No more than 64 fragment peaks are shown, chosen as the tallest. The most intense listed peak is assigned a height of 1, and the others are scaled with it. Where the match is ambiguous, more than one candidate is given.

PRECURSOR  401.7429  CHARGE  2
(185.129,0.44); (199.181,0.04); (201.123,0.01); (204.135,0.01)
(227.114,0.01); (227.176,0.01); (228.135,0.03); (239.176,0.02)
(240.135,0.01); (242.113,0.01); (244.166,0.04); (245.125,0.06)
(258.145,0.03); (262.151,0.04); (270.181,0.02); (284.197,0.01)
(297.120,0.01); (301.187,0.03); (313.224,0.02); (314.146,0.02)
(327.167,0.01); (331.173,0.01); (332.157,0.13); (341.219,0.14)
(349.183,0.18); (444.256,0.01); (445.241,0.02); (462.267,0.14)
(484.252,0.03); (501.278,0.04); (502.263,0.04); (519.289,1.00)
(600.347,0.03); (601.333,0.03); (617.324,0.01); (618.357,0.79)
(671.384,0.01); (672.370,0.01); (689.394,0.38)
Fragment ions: 262.151 = y2, 349.183 = y3, 462.267 = y4, 519.289 = y5, 618.357 = y6, 689.394 = y7, 185.129 = b2, 284.197 = b3, 341.219 = b4, 245.125 = y2-NH3, 331.173 = y3-H2O, 332.157 = y3-NH3, 444.256 = y4-H2O, 445.241 = y4-NH3, 501.278 = y5-H2O, 502.263 = y5-NH3, 600.347 = y6-H2O, 601.333 = y6-NH3, 671.384 = y7-H2O, 672.370 = y7-NH3, 313.224 = a4, 201.123 = int(IS), 228.135 = int(AVG), 240.135 = int(GIS-H2O), 258.145 = int(GIS), 270.181 = int(VGI)
Candidates:
1) LAVGISSR - 99%
Elemental formula: C34H63N11O11 | Monoisotopic mass: 801.4709 Da | Precursor error: +0.5 ppm | Explained intensity: 93% | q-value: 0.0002 | Protein: Phytoene desaturase (CT1386, Q8KCM8) | Location: 260-267 | Protein's organism: Chlorobaculum tepidum | Measured neutral mass: 801.471 Da | Residues the ladder does not order: S7-R8

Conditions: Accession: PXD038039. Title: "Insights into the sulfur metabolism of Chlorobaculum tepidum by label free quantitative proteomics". The sample material stems from Chlorobaculum tepidum TLS. The proteins were cleaved with trypsin. Method used for fragmentation: HCD.